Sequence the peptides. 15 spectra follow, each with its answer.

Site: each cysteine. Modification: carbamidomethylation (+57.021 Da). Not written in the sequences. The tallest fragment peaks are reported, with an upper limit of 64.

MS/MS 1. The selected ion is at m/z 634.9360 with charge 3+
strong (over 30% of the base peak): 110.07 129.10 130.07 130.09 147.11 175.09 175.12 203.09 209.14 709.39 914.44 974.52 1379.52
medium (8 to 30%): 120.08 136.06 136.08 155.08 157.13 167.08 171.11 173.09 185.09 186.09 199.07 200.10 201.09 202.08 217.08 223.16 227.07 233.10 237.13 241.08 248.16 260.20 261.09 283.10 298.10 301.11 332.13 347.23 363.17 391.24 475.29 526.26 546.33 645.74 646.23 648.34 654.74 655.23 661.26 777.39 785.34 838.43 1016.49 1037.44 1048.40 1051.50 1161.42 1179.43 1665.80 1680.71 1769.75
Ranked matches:
#1 MAEMEEEHHEQEMLK as its M+2 isotope, 99%
Formula: C77H121N21O29S3
Cleavages seen: 10 of 14
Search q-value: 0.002
Neutral mass: 1901.786 Da (M+2 peak)
Peak identities:
110.07	imm(H)
129.10	y_1-H2O
130.09	y_1-NH3
147.11	y_1
175.09	a_2
203.09	b_2
260.20	y_2
332.13	b_3
391.24	y_3
648.34	y_5
777.39	y_6
785.34	y_12^2+
914.44	y_7
1051.50	y_8
1680.71	y_13-H2O
1769.75	y_14

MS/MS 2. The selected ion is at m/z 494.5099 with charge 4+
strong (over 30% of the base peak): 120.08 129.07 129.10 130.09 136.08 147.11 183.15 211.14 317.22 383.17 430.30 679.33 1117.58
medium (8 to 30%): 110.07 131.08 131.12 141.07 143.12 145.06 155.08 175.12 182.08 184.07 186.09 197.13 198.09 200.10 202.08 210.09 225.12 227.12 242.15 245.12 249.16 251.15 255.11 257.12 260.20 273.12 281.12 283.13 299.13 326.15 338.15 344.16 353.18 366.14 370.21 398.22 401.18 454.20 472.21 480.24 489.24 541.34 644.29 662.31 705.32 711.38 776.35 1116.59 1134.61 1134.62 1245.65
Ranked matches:
#1 AGGSAGAQLQPLLDNQIGLK and an aluminium ion in place of three protons (+23.958 Da), position not fixed by the fragments, 90%
Neutral mass: 1974.010 Da
Peak identities:
129.07	b_2
129.10	y_1-H2O
130.09	y_1-NH3
145.06	int(GS)
147.11	y_1
183.15	int(PL-CO)
184.07	int(GGS-H2O)
186.09	b_3
200.10	int(AQ)
202.08	int(GGS)
211.14	int(PL)
242.15	int(QL)
245.12	a_4
255.11	b_4-H2O
257.12	int(GAQ)
260.20	y_2
273.12	b_4
317.22	y_3
326.15	b_5-H2O
344.16	b_5
370.21	int(QLQ)
383.17	b_6-H2O
401.18	b_6
430.30	y_4
454.20	b_7-H2O
472.21	b_7
705.32	int(PLLD[Cation:Al]NQ)
1116.59	y_10-H2O
1117.58	y_10-NH3
1134.61	y_10
1245.65	y_11-NH3

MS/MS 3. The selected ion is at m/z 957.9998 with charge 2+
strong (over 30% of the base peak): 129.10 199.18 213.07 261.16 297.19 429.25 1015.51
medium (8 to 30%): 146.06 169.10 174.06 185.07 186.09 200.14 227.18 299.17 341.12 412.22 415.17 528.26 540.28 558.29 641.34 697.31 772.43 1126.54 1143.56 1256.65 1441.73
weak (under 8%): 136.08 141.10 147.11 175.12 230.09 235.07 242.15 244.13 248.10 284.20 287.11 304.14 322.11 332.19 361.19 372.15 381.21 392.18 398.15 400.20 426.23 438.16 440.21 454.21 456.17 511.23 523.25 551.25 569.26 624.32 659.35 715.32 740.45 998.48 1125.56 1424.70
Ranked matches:
#1 LIGW[Trp->Kynurenin]GQIQGGETIEPAKN, 90%
Formula: C84H135N23O28
Cleavages seen: 9 of 17
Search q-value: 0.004
Neutral mass: 1913.985 Da
Peak identities:
141.10	int(PA-CO)
169.10	int(PA)
186.09	int(GQ)
199.18	a_2
200.14	int(AK)
227.18	b_2
242.15	int(QI)
244.13	y_2-NH3
248.10	int(GW[Trp->Kynurenin])
261.16	y_2
284.20	b_3
297.19	int(PAK)
299.17	int(GQI)
332.19	y_3
361.19	int(IGW[Trp->Kynurenin])
372.15	int(QGGE)
412.22	y_4-NH3
426.23	int(EPAK)
429.25	y_4
540.28	y_5-H2O
558.29	y_5
641.34	b_6-H2O
659.35	b_6
998.48	y_10-NH3
1015.51	y_10
1125.56	b_11-H2O
1256.65	y_12
1424.70	y_14-NH3
1441.73	y_14

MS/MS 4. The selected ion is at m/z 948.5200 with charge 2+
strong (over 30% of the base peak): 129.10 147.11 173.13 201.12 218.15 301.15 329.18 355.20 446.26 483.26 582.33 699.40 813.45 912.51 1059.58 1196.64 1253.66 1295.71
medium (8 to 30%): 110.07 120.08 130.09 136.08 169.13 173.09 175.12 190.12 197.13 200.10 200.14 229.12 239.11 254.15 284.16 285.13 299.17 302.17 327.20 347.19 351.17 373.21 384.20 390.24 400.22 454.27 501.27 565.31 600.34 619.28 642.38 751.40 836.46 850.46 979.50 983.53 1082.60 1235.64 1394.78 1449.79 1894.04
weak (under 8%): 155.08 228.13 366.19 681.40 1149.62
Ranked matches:
#1 TVTAQVVHFVNGPVVEAK as its M+1 isotope, 99%
Formula: C86H139N23O25
Cleavages seen: 15 of 17
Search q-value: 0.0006
Neutral mass: 1895.025 Da (M+1 peak)
Peak identities:
110.07	imm(H)
120.08	imm(F)
129.10	y_1-H2O
130.09	y_1-NH3
147.11	y_1
155.08	int(GP)
169.13	int(PV-CO)
173.09	int(TA)
173.13	a_2
197.13	int(PV)
200.10	int(AQ)
200.14	y_2-H2O
201.12	b_2
218.15	y_2
228.13	int(QV)
229.12	int(VE)
254.15	int(GPV)
284.16	b_3-H2O
285.13	int(HF)
299.17	int(AQV)
301.15	int(TAQ)
302.17	b_3
327.20	int(QVV)
329.18	y_3-H2O
347.19	y_3
355.20	b_4-H2O
373.21	b_4
400.22	int(VTAQ)
446.26	y_4
483.26	b_5-H2O
501.27	b_5
582.33	b_6-H2O
600.34	b_6
642.38	y_6
681.40	b_7-H2O
699.40	b_7
813.45	y_8
836.46	b_8
912.51	y_9
983.53	b_9
1059.58	y_10
1082.60	b_10
1196.64	b_11
1235.64	b_12-H2O
1253.66	b_12
1295.71	y_12
1394.78	y_13
1449.79	b_14

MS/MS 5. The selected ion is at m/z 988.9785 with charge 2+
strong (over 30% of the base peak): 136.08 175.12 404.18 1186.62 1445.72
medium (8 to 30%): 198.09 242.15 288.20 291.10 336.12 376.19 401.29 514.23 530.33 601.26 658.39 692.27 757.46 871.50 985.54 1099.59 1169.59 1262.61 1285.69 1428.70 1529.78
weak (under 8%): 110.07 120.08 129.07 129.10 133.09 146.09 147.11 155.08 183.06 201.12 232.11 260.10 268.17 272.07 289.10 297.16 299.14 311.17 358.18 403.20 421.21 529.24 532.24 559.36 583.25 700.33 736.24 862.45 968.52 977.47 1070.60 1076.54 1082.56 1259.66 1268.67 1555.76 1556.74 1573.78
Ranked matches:
#1 [Formyl]-FDLQCVSNNNVQELLR, 85%
Formula: C83H133N25O29S
Cleavages seen: 14 of 15
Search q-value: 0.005
Neutral mass: 1975.942 Da
Peak identities:
120.08	imm(F)
175.12	y_1
232.11	int(CV-CO)
242.15	int(LQ)
260.10	int(CV)
288.20	y_2
289.10	int(QC)
291.10	b_2
376.19	a_3
401.29	y_3
404.18	b_3
514.23	b_4-H2O
530.33	y_4
532.24	b_4
658.39	y_5
692.27	b_5
757.46	y_6
871.50	y_7
968.52	y_8-NH3
985.54	y_8
1082.56	y_9-NH3
1099.59	y_9
1169.59	y_10-NH3
1186.62	y_10
1268.67	y_11-NH3
1285.69	y_11
1428.70	y_12-NH3
1445.72	y_12
1555.76	y_13-H2O
1556.74	y_13-NH3
1573.78	y_13

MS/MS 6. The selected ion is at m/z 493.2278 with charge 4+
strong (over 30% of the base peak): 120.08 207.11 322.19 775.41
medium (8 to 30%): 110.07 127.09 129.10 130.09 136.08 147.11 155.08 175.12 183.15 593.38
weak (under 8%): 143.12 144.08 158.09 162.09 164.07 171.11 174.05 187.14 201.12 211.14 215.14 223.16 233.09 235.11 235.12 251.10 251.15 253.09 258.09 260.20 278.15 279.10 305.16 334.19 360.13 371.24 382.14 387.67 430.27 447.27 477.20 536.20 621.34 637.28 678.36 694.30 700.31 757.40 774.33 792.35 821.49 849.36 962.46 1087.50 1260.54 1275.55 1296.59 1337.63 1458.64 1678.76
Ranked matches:
#1 SFGPEDHIEALHCQAMK, 95%
Formula: C84H128N24O27S2
Cleavages seen: 8 of 16
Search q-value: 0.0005
Neutral mass: 1968.882 Da
Peak identities:
110.07	imm(H)
120.08	imm(F)
129.10	y_1-H2O
130.09	y_1-NH3
147.11	y_1
207.11	a_2
235.11	b_2
278.15	y_2
322.19	int(ALH)
360.13	int(CQA)
382.14	int(EDH)
387.67	y_6^2+
637.28	y_5
774.33	y_6
1087.50	y_9
1337.63	y_11
1678.76	y_14

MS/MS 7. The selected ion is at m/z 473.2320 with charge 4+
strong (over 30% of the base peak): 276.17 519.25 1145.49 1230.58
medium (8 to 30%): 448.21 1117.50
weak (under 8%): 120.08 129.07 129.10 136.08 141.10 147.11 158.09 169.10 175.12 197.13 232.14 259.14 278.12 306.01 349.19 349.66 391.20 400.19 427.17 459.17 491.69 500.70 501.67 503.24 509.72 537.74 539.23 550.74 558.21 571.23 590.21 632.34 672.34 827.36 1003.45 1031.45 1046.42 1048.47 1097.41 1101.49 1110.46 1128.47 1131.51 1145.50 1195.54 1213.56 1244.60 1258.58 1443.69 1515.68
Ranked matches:
#1 VGGYILGEFGNLIAGDTR plus a calcium ion in place of two protons (+37.947 Da), site not determined, 90%
Neutral mass: 1888.899 Da
Peak identities:
120.08	imm(F)
129.07	int(AG)
129.10	a_2
136.08	imm(Y)
158.09	y_1-NH3
175.12	y_1
259.14	y_2-NH3
276.17	y_2
278.12	int(GGY)
391.20	y_3
448.21	y_4
519.25	y_5
632.34	y_6
827.36	b_8
1003.45	a_10
1031.45	b_10
1117.50	a_11
1128.47	b_11-NH3
1145.49	b_11
1230.58	a_12
1258.58	b_12

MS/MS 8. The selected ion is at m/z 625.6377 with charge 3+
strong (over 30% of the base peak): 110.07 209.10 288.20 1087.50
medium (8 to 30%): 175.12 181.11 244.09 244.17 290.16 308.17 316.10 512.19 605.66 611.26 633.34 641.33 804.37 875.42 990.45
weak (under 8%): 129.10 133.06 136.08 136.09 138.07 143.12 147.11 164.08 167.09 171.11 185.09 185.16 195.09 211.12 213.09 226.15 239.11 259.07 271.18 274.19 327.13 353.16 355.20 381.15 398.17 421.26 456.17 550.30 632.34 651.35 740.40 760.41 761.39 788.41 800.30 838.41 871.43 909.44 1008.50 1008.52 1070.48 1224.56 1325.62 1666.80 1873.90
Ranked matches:
#1 HAVIETHPDNEQTDLR, 99%
Formula: C78H123N25O29
Cleavages seen: 12 of 15
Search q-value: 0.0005
Neutral mass: 1873.891 Da
Peak identities:
110.07	imm(H)
143.12	int(AV-CO)
171.11	int(AV)
175.12	y_1
181.11	a_2
185.09	int(PD-CO)
209.10	b_2
211.12	int(TH-CO)
213.09	int(PD)
239.11	int(TH)
244.09	int(NE)
271.18	y_2-NH3
288.20	y_2
290.16	b_3-H2O
308.17	b_3
327.13	int(PDN)
421.26	b_4
456.17	int(PDNE)
550.30	b_5
632.34	y_5
633.34	b_6-H2O
651.35	b_6
760.41	a_7
761.39	y_6
788.41	b_7
875.42	y_7
990.45	y_8
1070.48	y_9-NH3
1087.50	y_9
1224.56	y_10
1325.62	y_11
1666.80	y_14

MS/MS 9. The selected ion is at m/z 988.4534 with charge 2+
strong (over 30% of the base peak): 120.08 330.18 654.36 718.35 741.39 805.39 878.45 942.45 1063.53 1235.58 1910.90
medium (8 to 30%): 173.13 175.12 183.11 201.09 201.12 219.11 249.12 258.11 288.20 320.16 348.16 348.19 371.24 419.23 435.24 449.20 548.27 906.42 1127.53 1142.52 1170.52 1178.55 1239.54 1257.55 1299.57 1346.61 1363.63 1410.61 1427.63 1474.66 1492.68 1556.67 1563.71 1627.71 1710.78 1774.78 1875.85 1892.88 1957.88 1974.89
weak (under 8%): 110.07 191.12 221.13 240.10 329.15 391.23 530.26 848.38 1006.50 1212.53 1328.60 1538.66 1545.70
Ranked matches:
#1 VTFAEQGDGQHSPGEM[Oxidation]LR as its M+1 isotope, 95%
Formula: C82H127N25O30S
Cleavages seen: 12 of 17
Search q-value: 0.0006
Neutral mass: 1974.892 Da (M+1 peak)
Peak identities:
110.07	imm(H)
120.08	imm(F)
173.13	a_2
175.12	y_1
183.11	b_2-H2O
191.12	int(FA-CO)
201.09	int(AE)
201.12	b_2
219.11	int(FA)
221.13	int(TF-CO)
240.10	int(EQ-H2O)
249.12	int(TF)
258.11	int(EQ)
288.20	y_2
320.16	int(TFA)
329.15	int(AEQ)
330.18	b_3-H2O
348.16	int(FAE)
348.19	b_3
371.24	y_3-CH4SO
391.23	a_4
419.23	b_4
435.24	y_3
449.20	int(TFAE)
530.26	b_5-H2O
548.27	b_5
654.36	y_6-CH4SO
718.35	y_6
741.39	y_7-CH4SO
805.39	y_7
848.38	b_8
878.45	y_8-CH4SO
942.45	y_8
1006.50	y_9-CH4SO
1063.53	y_10-CH4SO
1127.53	y_10
1142.52	a_11
1170.52	b_11
1178.55	y_11-CH4SO
1235.58	y_12-CH4SO
1239.54	b_12-H2O
1257.55	b_12
1299.57	y_12
1363.63	y_13-CH4SO
1410.61	y_13-NH3
1427.63	y_13
1492.68	y_14-CH4SO
1538.66	y_14-H2O
1556.67	y_14
1563.71	y_15-CH4SO
1627.71	y_15
1710.78	y_16-CH4SO
1774.78	y_16
1974.89	precursor

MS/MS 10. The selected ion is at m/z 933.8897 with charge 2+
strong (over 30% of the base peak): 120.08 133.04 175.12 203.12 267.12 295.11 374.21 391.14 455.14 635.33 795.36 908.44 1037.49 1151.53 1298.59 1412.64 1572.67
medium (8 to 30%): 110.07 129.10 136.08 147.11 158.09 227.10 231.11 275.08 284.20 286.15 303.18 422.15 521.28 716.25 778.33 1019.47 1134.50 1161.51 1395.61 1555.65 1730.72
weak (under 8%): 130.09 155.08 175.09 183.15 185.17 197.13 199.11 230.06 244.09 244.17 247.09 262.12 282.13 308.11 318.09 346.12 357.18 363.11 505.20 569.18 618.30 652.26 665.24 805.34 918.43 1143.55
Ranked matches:
#1 M[Oxidation]FCNFNEICNFAQR, 99%
Formula: C79H115N23O24S3
Cleavages seen: 12 of 13
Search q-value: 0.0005
Neutral mass: 1865.765 Da
Peak identities:
120.08	imm(F)
133.04	imm(C(cam))
158.09	y_1-NH3
175.12	y_1
231.11	b_2-CH4SO
244.09	int(NE)
247.09	int(CN-CO)
262.12	int(NF)
267.12	a_2
275.08	int(CN)
286.15	y_2-NH3
295.11	b_2
303.18	y_2
308.11	int(FC)
374.21	y_3
391.14	b_3-CH4SO
422.15	int(FCN)
455.14	b_3
521.28	y_4
618.30	y_5-NH3
635.33	y_5
652.26	b_5-CH4SO
716.25	b_5
778.33	y_6-NH3
795.36	y_6
908.44	y_7
1019.47	y_8-H2O
1037.49	y_8
1134.50	y_9-NH3
1151.53	y_9
1298.59	y_10
1395.61	y_11-NH3
1412.64	y_11
1555.65	y_12-NH3
1572.67	y_12

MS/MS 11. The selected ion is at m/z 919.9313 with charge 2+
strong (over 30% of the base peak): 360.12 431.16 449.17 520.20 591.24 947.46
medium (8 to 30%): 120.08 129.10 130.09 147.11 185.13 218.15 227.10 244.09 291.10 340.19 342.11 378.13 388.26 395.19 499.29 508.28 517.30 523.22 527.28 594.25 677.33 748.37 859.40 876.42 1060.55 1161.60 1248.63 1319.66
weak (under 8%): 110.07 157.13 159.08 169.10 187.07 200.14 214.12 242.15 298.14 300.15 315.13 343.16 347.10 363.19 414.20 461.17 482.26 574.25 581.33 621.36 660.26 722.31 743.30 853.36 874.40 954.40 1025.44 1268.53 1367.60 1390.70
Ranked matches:
#1 [Formyl]-DFSAAASTLAQACEGLAK, 90%
Formula: C77H123N21O29S
Cleavages seen: 15 of 17
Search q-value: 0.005
Neutral mass: 1837.848 Da
Peak identities:
120.08	imm(F)
129.10	y_1-H2O
130.09	y_1-NH3
147.11	y_1
157.13	int(LA-CO)
159.08	int(SA)
185.13	int(LA)
187.07	int(EG)
200.14	y_2-H2O
214.12	int(AAA)
218.15	y_2
242.15	int(GLA)
291.10	b_2
347.10	int(CEG)
360.12	b_3-H2O
378.13	b_3
388.26	y_4
431.16	b_4-H2O
449.17	b_4
499.29	y_5-H2O
517.30	y_5
520.20	b_5
591.24	b_6
660.26	b_7-H2O
677.33	y_6
748.37	y_7
859.40	y_8-NH3
874.40	b_9-H2O
876.42	y_8
947.46	y_9
1060.55	y_10
1161.60	y_11
1248.63	y_12
1319.66	y_13
1390.70	y_14

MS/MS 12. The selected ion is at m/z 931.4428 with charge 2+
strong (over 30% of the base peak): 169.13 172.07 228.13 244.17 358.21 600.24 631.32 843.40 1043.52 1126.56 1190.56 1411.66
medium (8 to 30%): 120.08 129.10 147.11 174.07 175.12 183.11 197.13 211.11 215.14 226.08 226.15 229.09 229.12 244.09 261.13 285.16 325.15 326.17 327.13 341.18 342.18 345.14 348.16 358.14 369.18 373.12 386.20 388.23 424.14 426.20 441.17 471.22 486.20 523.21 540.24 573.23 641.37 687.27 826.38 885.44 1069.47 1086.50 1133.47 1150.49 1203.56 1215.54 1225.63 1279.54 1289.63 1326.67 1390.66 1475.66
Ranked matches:
#1 INNETVM[Oxidation]LSPDCLNPK as its M+1 isotope, 99%
Formula: C77H129N21O28S2
Cleavages seen: 11 of 15
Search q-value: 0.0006
Neutral mass: 1860.871 Da (M+1 peak)
Peak identities:
129.10	y_1-H2O
147.11	y_1
211.11	b_2-NH3
226.15	y_2-H2O
228.13	b_2
244.17	y_2
325.15	b_3-NH3
327.13	int(NET-H2O)
341.18	y_3-NH3
342.18	b_3
345.14	int(NET)
348.16	int(TVM[Oxidation])
358.14	int(NNE)
358.21	y_3
373.12	int(PDC)
471.22	b_4
486.20	int(PDCL)
600.24	int(PDCLN)
631.32	y_5
826.38	y_7-NH3
843.40	y_7
1043.52	y_9
1126.56	y_10-CH4SO
1190.56	y_10
1225.63	y_11-CH4SO
1289.63	y_11
1326.67	y_12-CH4SO
1390.66	y_12

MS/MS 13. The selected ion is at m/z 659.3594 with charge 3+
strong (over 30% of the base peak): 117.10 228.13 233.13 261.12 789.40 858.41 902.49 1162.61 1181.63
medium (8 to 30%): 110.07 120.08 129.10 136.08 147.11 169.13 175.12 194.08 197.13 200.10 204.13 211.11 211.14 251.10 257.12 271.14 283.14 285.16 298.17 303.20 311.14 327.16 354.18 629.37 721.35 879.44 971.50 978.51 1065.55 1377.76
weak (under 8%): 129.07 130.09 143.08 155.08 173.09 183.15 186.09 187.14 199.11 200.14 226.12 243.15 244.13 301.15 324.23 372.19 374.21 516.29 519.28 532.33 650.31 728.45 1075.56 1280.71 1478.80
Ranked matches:
#1 VQGAAATPVPLLHAMTDVGK, 99%
Formula: C87H146N24O26S
Cleavages seen: 14 of 19
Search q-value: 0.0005
Neutral mass: 1975.056 Da
Peak identities:
110.07	imm(H)
129.10	y_1-H2O
130.09	y_1-NH3
147.11	y_1
200.10	int(GAA)
200.14	a_2
204.13	y_2
211.11	b_2-NH3
226.12	int(AAT-H2O)
228.13	b_2
244.13	int(AAT)
257.12	int(QGA)
271.14	int(GAAA)
285.16	b_3
303.20	y_3
324.23	int(PLL)
519.28	y_5
532.33	int(PLLHA)
650.31	y_6
721.35	y_7
858.41	y_8
971.50	y_9
1181.63	y_11
1280.71	y_12
1377.76	y_13
1478.80	y_14

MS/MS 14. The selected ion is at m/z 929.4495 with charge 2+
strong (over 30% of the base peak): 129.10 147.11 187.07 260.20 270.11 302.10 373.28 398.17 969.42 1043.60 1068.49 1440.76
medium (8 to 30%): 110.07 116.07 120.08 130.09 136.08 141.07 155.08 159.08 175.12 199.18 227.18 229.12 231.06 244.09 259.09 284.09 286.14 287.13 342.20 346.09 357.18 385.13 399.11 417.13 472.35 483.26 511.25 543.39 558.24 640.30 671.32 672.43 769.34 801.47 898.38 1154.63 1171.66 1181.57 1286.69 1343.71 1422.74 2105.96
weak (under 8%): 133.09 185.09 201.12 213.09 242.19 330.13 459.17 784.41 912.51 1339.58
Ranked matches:
#1 ADDDPGDQLEEEAVLLK as its M+1 isotope, 90%
Formula: C78H125N19O33
Cleavages seen: 14 of 16
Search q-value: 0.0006
Neutral mass: 1856.884 Da (M+1 peak)
Peak identities:
129.10	y_1-H2O
130.09	y_1-NH3
147.11	y_1
155.08	int(PG)
159.08	a_2
185.09	int(DP-CO)
187.07	b_2
199.18	int(LL-CO)
213.09	int(DP)
227.18	int(LL)
231.06	int(DD)
242.19	y_2-H2O
244.09	int(DQ)
259.09	int(EE)
260.20	y_2
270.11	int(DPG)
284.09	b_3-H2O
302.10	b_3
330.13	int(EEA)
346.09	int(DDD)
357.18	int(DQL)
373.28	y_3
385.13	int(DDPG)
398.17	int(PGDQ)
399.11	b_4-H2O
417.13	b_4
459.17	int(EEEA)
472.35	y_4
511.25	int(PGDQL)
543.39	y_5
672.43	y_6
801.47	y_7
912.51	y_8-H2O
1043.60	y_9
1154.63	y_10-NH3
1171.66	y_10
1286.69	y_11
1343.71	y_12
1422.74	y_13-H2O
1440.76	y_13

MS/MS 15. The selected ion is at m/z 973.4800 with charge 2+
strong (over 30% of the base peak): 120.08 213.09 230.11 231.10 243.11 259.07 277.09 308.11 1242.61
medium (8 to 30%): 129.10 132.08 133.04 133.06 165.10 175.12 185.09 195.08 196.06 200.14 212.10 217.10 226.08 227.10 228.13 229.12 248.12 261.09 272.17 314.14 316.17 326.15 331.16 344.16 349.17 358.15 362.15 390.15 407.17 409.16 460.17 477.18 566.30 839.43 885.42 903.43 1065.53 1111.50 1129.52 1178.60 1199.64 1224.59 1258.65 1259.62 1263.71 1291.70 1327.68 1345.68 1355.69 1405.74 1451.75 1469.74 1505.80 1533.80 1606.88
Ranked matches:
#1 EM[Oxidation]VEELRPEIINQTQT, 99%
Formula: C81H136N22O31S
Cleavages seen: 9 of 15
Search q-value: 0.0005
Neutral mass: 1944.945 Da
Peak identities:
213.09	b_2-CH4SO
230.11	y_2-H2O
231.10	y_2-NH3
248.12	y_2
259.07	b_2-H2O
277.09	b_2
326.15	int(NQT-H2O)
331.16	y_3-H2O
344.16	int(NQT)
349.17	y_3
358.15	b_3-H2O
839.43	b_7-CH4SO
885.42	b_7-H2O
903.43	b_7
1065.53	b_9-CH4SO
1111.50	b_9-H2O
1129.52	b_9
1199.64	y_10
1224.59	b_10-H2O
1242.61	b_10
1291.70	b_11-CH4SO
1355.69	b_11
1405.74	b_12-CH4SO
1469.74	b_12
1533.80	b_13-CH4SO

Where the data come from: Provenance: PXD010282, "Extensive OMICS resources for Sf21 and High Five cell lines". Species in the dataset: Spodoptera frugiperda and Trichoplusia ni. Digestion: trypsin. Charge deconvolution was applied to those fragments whose charge was readable.